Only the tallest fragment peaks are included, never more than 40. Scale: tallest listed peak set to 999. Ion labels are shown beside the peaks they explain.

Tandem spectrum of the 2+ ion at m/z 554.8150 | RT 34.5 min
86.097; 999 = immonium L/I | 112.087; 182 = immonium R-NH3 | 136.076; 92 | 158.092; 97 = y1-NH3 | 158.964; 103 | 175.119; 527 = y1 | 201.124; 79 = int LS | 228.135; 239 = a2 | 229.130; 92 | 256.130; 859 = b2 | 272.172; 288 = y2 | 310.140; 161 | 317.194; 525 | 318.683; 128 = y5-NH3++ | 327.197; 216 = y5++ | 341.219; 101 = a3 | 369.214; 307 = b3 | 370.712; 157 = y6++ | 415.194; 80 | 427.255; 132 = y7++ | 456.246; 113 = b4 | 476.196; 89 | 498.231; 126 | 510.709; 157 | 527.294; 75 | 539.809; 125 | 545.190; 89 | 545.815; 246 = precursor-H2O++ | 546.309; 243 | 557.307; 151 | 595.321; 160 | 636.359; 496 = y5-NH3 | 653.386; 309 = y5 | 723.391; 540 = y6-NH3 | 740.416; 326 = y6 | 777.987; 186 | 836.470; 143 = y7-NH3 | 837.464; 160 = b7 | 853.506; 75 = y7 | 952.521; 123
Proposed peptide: (fo)-NLLSPQRPR (confidence 85%)
Precursor error: +0.5 ppm
Share of listed intensity explained: 72%
Protein match: E3 ubiquitin-protein ligase RNF31 (RNF31, Q96EP0)
Residues: 85-93
Order not fixed by the main ion series: N1-L2, P5-R7

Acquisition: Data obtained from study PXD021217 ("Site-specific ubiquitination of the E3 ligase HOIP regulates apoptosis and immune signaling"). The analysed material came from Homo sapiens. Sample conditions: strain: HEK293T; material: cells; extract: GST-linear TUBE pulldown, in-gel tryptic digest. Protein digestion was performed with trypsin. The peptide ions were fragmented by HCD; the mass spectrometer was Q Exactive.